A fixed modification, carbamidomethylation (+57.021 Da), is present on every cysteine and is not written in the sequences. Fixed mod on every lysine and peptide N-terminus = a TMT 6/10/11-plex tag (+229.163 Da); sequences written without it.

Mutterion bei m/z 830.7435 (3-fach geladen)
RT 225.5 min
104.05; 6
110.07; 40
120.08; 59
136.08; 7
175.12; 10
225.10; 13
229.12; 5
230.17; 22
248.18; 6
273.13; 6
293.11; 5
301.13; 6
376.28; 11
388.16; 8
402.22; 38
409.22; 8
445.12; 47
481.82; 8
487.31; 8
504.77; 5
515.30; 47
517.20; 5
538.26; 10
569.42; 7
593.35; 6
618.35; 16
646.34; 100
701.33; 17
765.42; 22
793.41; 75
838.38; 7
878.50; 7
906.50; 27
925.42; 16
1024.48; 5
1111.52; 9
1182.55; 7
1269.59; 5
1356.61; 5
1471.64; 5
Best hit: GDLMFLLDSSASVSHYEFSR - 99%
Modifications: only the fixed ones; Calculated mass: 2489.2100 Da; Precursor mass error: -0.5 ppm; Share of listed intensity explained: 87%; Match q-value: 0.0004; Protein match: von Willebrand factor A domain-containing protein 1 (VWA1, Q6PCB0); Residues: 33-52
Peak labels:
| m/z | ion |
|---|---|
| 646.34 | b4 |
| 793.41 | b5 |
| 120.08 | imm(F) |
| 515.30 | b3 |
| 110.07 | imm(H) |
| 402.22 | b2 |
| 906.50 | b6 |
| 230.17 | whole tag |
| 765.42 | a5 |
| 701.33 | y5 |
| 618.35 | a4 |
| 925.42 | y7 |
| 225.10 | int(SH) |
| 175.12 | y1 |
| 538.26 | y4 |
| 1111.52 | y9 |
| 409.22 | y3 |
| 388.16 | int(SHY) |
| 487.31 | a3 |
| 838.38 | y6 |
| 136.08 | imm(Y) |
| 878.50 | a6 |
| 1182.55 | y10 |
| 104.05 | imm(M) |
| 273.13 | int(HY-CO) |
| 301.13 | int(HY) |
| 229.12 | int(DL) |
| 1356.61 | y12 |
| 1024.48 | y8 |
| 1471.64 | y13 |
| 1269.59 | y11 |
| 517.20 | int(SHYE) |
| 293.11 | int(YE) |

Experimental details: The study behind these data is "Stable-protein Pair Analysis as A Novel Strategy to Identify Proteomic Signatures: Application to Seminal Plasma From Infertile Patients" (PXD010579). Species sampled: Homo sapiens. Proteins were subjected to digestion with trypsin. Instrument = LTQ Orbitrap Velos; fragmentation = HCD.